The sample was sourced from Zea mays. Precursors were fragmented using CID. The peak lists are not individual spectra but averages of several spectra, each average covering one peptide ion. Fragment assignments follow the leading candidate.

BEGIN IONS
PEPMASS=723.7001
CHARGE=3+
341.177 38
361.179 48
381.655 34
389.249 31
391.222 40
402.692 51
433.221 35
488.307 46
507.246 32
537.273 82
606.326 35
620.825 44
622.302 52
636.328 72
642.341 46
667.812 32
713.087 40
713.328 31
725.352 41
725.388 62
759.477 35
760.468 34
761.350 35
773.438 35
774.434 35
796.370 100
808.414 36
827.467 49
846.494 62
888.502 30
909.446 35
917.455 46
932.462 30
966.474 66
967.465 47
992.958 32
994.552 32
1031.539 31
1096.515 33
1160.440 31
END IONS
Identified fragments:
* 537.273 = y5
* 636.328 = y6 +V
* 796.370 = y7 +C(cam)
* 909.446 = y8 +L
* 966.474 = y9 +G
* 992.958 = y19^2
* 773.438 = b8
* 433.221 = y4-17
* 341.177 = b4-18
* 642.341 = b7-18
* 774.434 = b8 isotope
* 967.465 = y9 isotope
Possible identities:
#1 AISSVTTLSDVEGLC(cam)VSFAGR, 0.90
PTMs: carbamidomethylation on C15; Elemental formula: C92H153N25O33S; Calculated mass: 2168.0783 Da; Matched intensity: 36%; Cleavages seen: 7 of 20; Residues whose order the peaks leave open: A1-I2, S3-L8, S9-E12, S17-R21